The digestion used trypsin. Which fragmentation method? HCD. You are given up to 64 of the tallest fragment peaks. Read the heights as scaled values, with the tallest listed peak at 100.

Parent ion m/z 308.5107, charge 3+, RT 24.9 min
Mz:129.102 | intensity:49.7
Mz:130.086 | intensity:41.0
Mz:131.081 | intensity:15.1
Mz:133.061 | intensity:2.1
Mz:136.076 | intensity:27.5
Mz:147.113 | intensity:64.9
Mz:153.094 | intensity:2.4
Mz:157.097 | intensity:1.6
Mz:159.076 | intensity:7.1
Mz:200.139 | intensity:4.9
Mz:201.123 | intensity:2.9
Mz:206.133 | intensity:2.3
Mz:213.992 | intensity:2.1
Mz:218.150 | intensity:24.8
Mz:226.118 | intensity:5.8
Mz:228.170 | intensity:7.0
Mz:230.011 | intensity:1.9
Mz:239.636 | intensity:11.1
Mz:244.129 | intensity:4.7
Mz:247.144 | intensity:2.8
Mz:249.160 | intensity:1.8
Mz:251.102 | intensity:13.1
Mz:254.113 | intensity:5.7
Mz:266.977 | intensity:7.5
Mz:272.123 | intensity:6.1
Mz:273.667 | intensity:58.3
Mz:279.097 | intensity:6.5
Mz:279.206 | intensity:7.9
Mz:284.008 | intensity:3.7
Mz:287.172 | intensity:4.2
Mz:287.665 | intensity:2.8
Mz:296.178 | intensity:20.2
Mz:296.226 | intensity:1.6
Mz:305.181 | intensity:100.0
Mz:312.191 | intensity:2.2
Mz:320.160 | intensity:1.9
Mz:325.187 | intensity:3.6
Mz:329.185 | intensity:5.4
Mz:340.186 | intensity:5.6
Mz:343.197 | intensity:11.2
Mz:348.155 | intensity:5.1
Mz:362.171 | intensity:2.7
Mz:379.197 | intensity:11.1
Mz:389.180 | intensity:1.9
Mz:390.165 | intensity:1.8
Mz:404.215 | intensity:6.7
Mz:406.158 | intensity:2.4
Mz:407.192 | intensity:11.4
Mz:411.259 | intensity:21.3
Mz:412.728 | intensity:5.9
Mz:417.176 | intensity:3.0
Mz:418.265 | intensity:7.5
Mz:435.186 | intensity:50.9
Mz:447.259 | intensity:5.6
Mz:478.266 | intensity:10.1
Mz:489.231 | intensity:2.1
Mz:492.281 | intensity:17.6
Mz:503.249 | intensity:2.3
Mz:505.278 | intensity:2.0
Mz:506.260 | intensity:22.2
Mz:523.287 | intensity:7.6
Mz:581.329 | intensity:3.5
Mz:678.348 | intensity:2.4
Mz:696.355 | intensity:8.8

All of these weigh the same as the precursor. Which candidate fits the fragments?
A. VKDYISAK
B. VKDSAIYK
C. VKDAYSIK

Choose A, VKDYISAK. Matched b and y ions: 11 for A, 6 for B and 6 for C.

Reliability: almost certain, 99%
Ions assigned:
mz,ion
129.102,y1-H2O+
130.086,y1-NH3+
131.081,int(SA-CO)
136.076,Y immonium
147.113,y1+
153.094,y3++
159.076,int(SA)
200.139,y2-H2O+
201.123,y2-NH3+
218.150,y2+
228.170,b2+
244.129,int(KD)
251.102,int(DY-CO)
279.097,int(DY)
287.172,y3-H2O+
305.181,y3+
325.187,b3-H2O+
343.197,b3+
404.215,y7-NH3++
407.192,int(KDY)
412.728,y7++
418.265,y4+
478.266,a4+
489.231,b4-NH3+
506.260,b4+
581.329,y5+
678.348,y6-H2O+
696.355,y6+